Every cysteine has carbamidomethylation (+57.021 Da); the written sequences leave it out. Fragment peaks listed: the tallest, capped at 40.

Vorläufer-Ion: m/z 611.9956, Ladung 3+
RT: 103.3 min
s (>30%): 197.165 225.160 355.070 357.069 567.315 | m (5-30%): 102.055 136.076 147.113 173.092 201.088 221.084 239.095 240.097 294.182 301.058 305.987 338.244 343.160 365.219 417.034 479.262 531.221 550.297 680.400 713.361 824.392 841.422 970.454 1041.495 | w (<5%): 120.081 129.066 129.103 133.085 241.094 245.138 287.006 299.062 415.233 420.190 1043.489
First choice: [Delta:H(2)C(2)]-VVINDLLAEQYANAFK
Estimated confidence: 0.90
Mods: an acetaldehyde adduct on the N-terminus
Intensity explained: 67%
Backbone bonds with an ion: 12 of 15
Observed mass: 1832.965 Da
Order taken from the database: V1-V2, N4-D5, A8-E9
Assigned peaks: 102.055 [E immonium]; 120.081 [F immonium]; 129.103 [y1-H2O]; 136.076 [Y immonium]; 147.113 [y1]; 173.092 [int(AE-CO)]; 197.165 [a2]; 201.088 [int(AE)]; 225.160 [b2]; 294.182 [y2]; 338.244 [b3]; 343.160 [int(IND)]; 365.219 [y3]; 420.190 [int(YANA)]; 479.262 [y4]; 550.297 [y5]; 567.315 [b5]; 680.400 [b6]; 713.361 [y6]; 824.392 [y7-NH3]; 841.422 [y7]; 1041.495 [y9]

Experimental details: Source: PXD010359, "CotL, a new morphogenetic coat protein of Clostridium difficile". Sample source (organism): Clostridioides difficile 630. Experimental condition: strain: 630; material: spores; extract: total spore proteins, urea 8 M. The proteins were cleaved with trypsin. The instrument in this experiment was Q Exactive HF; ions were fragmented by HCD.